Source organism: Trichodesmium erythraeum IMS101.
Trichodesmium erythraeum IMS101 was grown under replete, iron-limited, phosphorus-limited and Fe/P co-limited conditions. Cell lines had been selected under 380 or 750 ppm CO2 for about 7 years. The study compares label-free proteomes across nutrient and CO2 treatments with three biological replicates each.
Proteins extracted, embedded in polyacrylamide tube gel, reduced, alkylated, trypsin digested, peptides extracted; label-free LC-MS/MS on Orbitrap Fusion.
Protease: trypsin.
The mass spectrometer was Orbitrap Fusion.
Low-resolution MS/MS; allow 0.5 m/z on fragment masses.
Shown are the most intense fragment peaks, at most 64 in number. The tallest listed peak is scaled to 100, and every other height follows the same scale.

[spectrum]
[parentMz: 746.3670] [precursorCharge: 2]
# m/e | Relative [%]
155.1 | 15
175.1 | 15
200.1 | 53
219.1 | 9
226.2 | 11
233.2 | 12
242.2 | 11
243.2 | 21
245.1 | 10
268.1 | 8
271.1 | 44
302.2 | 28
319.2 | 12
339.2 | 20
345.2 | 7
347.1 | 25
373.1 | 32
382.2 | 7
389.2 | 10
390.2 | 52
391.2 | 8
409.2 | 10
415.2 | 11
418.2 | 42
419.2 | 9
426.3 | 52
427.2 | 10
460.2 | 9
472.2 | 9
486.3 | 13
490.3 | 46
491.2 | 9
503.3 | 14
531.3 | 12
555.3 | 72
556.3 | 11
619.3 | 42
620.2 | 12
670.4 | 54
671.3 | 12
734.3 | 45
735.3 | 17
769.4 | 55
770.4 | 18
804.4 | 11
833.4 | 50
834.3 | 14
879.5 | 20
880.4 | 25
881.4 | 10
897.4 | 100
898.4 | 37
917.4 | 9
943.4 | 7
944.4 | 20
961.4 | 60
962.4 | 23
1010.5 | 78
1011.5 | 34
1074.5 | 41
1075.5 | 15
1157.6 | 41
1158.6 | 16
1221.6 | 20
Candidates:
1. AGAAFIQVDEPAM(ox)R [high]
PTMs: oxidation on M13; Monoisotopic mass: 1490.7188 Da; Intensity explained: 43%; Bonds covered: 9 of 13; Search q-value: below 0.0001; Measured neutral mass: 1490.719 Da; Order not fixed by the main ion series: A1-A3, P11-M13
Marked peaks: {"175.1": "y1+", "200.1": "b3+", "243.2": "a4+", "271.1": "b4+", "390.2": "a5+", "418.2": "b5+", "419.2": "b5+ M+1", "472.2": "y4-H2O+", "490.3": "y4+", "491.2": "y4+ M+1", "503.3": "a6+", "531.3": "b6+", "619.3": "y5+", "620.2": "y5+ M+1", "734.3": "y6+", "735.3": "y6+ M+1", "833.4": "y7+", "834.3": "y7+ M+1", "943.4": "y8-H2O+", "944.4": "y8-NH3+", "961.4": "y8+", "962.4": "y8+ M+1", "1074.5": "y9+", "1075.5": "y9+ M+1", "1221.6": "y10+"}